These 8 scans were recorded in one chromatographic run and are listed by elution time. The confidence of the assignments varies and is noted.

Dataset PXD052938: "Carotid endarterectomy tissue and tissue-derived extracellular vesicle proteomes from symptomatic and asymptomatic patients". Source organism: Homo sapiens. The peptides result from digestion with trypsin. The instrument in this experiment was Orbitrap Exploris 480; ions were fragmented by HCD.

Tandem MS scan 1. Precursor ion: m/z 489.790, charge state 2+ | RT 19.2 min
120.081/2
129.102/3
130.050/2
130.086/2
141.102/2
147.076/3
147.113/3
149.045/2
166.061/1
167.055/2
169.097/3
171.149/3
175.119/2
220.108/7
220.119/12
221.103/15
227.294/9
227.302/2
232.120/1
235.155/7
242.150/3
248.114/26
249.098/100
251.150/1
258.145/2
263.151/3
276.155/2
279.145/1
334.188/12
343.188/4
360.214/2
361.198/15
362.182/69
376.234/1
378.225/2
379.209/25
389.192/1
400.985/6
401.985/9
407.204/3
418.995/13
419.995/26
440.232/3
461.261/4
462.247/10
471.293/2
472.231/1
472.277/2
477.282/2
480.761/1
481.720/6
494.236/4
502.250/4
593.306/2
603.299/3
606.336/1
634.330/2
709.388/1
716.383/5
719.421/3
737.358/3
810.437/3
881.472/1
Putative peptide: VQHIQLLQ
Conf.: 0.25
Next best: none found
Identified fragments: 130.050 (y1-NH3); 147.076 (y1); 242.150 (y2-H2O); 360.214 (b6^2+); 606.336 (b5); 719.421 (b6)

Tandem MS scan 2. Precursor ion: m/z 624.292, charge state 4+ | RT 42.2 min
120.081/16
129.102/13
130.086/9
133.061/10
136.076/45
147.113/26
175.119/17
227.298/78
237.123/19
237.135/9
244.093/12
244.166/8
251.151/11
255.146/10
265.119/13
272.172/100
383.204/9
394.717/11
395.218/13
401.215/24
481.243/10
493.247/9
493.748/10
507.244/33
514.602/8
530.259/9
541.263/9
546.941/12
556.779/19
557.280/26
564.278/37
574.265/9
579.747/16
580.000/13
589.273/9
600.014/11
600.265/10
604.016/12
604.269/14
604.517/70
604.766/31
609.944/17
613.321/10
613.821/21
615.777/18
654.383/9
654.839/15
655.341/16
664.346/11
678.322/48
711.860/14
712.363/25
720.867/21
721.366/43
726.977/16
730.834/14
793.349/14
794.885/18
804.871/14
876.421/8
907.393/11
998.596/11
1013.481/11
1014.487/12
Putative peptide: DQTIRFDHVITNM[Oxidation]NN[Deamidated]NYEPR
Conf.: 0.90
Next best: DQTIRFDHVITNM[Oxidation]NNN[Deamidated]YEPR (prob. 0.05)
Positional isomers that this scan does not fully resolve.
Identified fragments (first sequence): 120.081 (Imm-F); 136.076 (Imm-Y); 175.119 (y1); 237.135 (int. HV); 244.093 (b2); 255.146 (y2-NH3); 272.172 (y2); 383.204 (y3-H2O); 401.215 (y3); 507.244 (b8^2+); 556.779 (b9^2+); 557.280 (b9^2+ isotope); 564.278 (y4); 613.321 (b10^2+); 654.839 (b11-H2O^2+); 655.341 (b11-H2O^2+ isotope); 678.322 (y5); 711.860 (b12-H2O^2+); 720.867 (b12^2+); 793.349 (y6); 876.421 (b7); 907.393 (y7); 1013.481 (b8); 1014.487 (b8 isotope)

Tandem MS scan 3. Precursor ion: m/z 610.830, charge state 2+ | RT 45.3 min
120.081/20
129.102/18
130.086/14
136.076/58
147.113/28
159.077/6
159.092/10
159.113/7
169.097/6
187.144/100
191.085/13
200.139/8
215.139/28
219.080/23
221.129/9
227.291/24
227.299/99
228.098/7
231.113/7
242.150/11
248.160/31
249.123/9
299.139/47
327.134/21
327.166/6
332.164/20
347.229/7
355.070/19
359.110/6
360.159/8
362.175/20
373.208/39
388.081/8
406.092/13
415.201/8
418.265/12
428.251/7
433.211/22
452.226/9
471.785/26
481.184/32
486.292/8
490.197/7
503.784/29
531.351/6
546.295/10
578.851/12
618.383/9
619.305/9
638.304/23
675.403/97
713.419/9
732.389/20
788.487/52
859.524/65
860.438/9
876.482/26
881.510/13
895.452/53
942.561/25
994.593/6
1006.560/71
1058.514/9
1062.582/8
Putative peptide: ASSVYNLLPEK
Conf.: 0.90
Next best: none found
Identified fragments: 129.102 (y1-H2O); 130.086 (y1-NH3); 136.076 (Imm-Y); 147.113 (y1); 159.077 (b2); 228.098 (b3-H2O); 327.166 (b4-H2O); 373.208 (y3); 486.292 (y4); 713.419 (y6); 876.482 (y7); 1062.582 (y9)

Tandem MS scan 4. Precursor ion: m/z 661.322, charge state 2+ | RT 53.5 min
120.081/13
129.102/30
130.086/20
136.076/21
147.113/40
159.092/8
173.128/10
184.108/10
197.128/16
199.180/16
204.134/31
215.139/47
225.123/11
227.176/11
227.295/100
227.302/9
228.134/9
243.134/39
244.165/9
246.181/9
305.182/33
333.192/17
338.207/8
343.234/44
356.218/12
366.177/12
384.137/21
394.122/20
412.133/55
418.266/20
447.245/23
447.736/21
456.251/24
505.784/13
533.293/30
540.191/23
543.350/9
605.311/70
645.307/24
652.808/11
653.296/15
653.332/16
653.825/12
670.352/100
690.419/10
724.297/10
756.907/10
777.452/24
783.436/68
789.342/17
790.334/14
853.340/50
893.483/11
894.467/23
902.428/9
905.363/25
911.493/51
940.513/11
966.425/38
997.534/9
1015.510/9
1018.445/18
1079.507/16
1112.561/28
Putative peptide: ELLIEM[Oxidation]EDWK
Conf.: 0.99
Next best: none found
Identified fragments: 129.102 (y1-H2O); 130.086 (y1-NH3); 147.113 (y1); 159.092 (Imm-W); 215.139 (a2); 225.123 (b2-H2O); 243.134 (b2); 333.192 (y2); 338.207 (b3-H2O); 356.218 (b3); 652.808 (prec-NH3^2+); 724.297 (y5); 789.342 (y6-CH4SO); 853.340 (y6); 902.428 (y7-CH4SO); 966.425 (y7); 1015.510 (y8-CH4SO); 1079.507 (y8)

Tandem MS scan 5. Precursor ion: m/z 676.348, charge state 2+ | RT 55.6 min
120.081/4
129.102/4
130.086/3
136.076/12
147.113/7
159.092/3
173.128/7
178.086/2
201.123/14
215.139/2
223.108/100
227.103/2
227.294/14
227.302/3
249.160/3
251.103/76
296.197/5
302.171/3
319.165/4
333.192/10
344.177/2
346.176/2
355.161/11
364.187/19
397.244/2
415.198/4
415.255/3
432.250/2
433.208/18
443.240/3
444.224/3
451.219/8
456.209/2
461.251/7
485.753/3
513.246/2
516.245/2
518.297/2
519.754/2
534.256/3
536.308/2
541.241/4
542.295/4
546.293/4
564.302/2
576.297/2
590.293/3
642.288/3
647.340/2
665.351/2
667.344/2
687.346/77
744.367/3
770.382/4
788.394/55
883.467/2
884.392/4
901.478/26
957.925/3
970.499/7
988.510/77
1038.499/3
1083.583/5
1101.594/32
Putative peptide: SYLSLTPEQWK
Conf.: 0.99
Next best: none found
Identified fragments: 129.102 (y1-H2O); 130.086 (y1-NH3); 136.076 (Imm-Y); 147.113 (y1); 159.092 (Imm-W); 173.128 (int. LS-CO); 201.123 (int. LS); 215.139 (int. LT); 223.108 (a2); 227.103 (int. PE); 251.103 (b2); 302.171 (int. SLT); 333.192 (y2); 344.177 (y5^2+); 346.176 (b3-H2O); 355.161 (int. PEQ); 364.187 (b3); 415.255 (int. LSLT); 433.208 (b4-H2O); 443.240 (y3-H2O); 444.224 (y3-NH3); 451.219 (b4); 456.209 (int. TPEQ); 461.251 (y3); 485.753 (y8-H2O^2+); 536.308 (a5); 541.241 (int. PEQW); 542.295 (y9-H2O^2+); 546.293 (b5-H2O); 564.302 (b5); 590.293 (y4); 647.340 (b6-H2O); 665.351 (b6); 667.344 (prec-H2O^2+); 687.346 (y5); 770.382 (y6-H2O); 788.394 (y6); 883.467 (y7-H2O); 901.478 (y7); 970.499 (y8-H2O); 988.510 (y8); 1083.583 (y9-H2O); 1101.594 (y9)

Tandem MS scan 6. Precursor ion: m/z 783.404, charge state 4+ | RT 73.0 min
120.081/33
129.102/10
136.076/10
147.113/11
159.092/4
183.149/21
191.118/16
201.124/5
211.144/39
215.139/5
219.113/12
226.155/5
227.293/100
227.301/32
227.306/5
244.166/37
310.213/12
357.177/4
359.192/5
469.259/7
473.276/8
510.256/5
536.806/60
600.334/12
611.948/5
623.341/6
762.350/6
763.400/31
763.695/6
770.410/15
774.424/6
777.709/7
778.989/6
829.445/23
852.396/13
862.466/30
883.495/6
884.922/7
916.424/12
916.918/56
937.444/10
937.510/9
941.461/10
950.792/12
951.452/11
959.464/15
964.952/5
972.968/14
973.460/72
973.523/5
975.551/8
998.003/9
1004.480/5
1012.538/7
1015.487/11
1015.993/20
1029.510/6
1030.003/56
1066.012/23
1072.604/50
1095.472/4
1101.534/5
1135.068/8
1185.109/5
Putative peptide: FRVVSM[Oxidation]DEN[Deamidated]FHPLNELIPLVYIQDPK
Conf.: 0.75
Next best: FRVVSM[Oxidation]DENFHPLN[Deamidated]ELIPLVYIQDPK (prob. 0.05)
Positional isomers that this scan does not fully resolve.
Identified fragments (first sequence): 120.081 (Imm-F); 129.102 (y1-H2O); 136.076 (Imm-Y); 147.113 (y1); 183.149 (int. PL-CO); 211.144 (int. PL); 226.155 (y2-H2O); 244.166 (y2); 310.213 (int. PLV); 357.177 (int. LNE); 359.192 (y3); 473.276 (int. PLVY); 536.806 (y9^2+); 600.334 (y5); 763.400 (y6); 852.396 (b14^2+); 862.466 (y7); 916.918 (b15^2+); 964.952 (b16-NH3^2+); 973.460 (b16^2+); 975.551 (y8); 1030.003 (b17^2+); 1072.604 (y9); 1095.472 (b9); 1135.068 (b19^2+)

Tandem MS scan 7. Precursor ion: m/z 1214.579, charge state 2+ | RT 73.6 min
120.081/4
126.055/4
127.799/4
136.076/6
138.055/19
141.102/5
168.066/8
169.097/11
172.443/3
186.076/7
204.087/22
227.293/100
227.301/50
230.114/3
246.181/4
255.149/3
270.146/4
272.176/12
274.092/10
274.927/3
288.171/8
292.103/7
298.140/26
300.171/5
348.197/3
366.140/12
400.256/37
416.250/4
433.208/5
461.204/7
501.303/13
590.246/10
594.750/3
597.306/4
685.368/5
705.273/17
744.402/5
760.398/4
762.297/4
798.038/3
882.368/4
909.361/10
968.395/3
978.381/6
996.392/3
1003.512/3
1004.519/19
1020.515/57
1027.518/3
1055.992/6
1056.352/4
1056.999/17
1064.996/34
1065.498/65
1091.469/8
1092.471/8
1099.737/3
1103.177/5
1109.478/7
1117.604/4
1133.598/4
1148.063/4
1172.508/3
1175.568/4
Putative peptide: WLPAEYEDGFSLPYGW[Oxidation]TPGVK
Conf.: 0.30
Next best: WLPAEYEDGFSLP[Oxidation]YGWTPGVK (prob. 0.05)
Positional isomers that this scan does not fully resolve.
Identified fragments (first sequence): 120.081 (Imm-F); 136.076 (Imm-Y); 246.181 (y2); 272.176 (a2); 298.140 (int. PAE); 300.171 (b2); 400.256 (y4); 461.204 (int. PAEY); 501.303 (y5); 590.246 (int. PAEYE); 597.306 (b5); 685.368 (y6-H2O); 705.273 (int. PAEYED); 760.398 (y7); 1020.515 (y9); 1055.992 (y19-H2O^2+); 1064.996 (y19^2+); 1065.498 (y19^2+ isotope); 1133.598 (y10)

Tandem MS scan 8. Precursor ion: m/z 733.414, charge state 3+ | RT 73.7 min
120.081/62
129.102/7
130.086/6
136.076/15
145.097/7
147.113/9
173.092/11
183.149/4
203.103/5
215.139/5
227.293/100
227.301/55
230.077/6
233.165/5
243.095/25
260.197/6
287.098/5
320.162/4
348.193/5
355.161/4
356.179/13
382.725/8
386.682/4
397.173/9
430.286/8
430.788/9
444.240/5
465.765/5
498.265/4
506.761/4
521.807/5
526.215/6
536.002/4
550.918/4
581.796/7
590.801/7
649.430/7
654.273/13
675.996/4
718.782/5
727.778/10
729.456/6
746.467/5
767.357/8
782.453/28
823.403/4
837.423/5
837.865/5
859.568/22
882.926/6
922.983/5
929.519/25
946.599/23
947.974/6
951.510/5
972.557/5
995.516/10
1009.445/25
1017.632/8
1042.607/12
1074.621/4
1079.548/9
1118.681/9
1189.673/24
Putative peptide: DNGIRPPSLETASPLYLLLK selected as M+1
Conf.: 0.99
Next best: none found
Identified fragments: 129.102 (y1-H2O); 130.086 (y1-NH3); 136.076 (Imm-Y); 147.113 (y1); 230.077 (b2); 260.197 (y2); 287.098 (b3); 430.286 (y7^2+); 430.788 (y7^2+ isotope); 581.796 (b11-H2O^2+); 590.801 (b11^2+); 649.430 (y5); 837.423 (b8); 859.568 (y7); 946.599 (y8); 1017.632 (y9); 1079.548 (b10); 1118.681 (y10)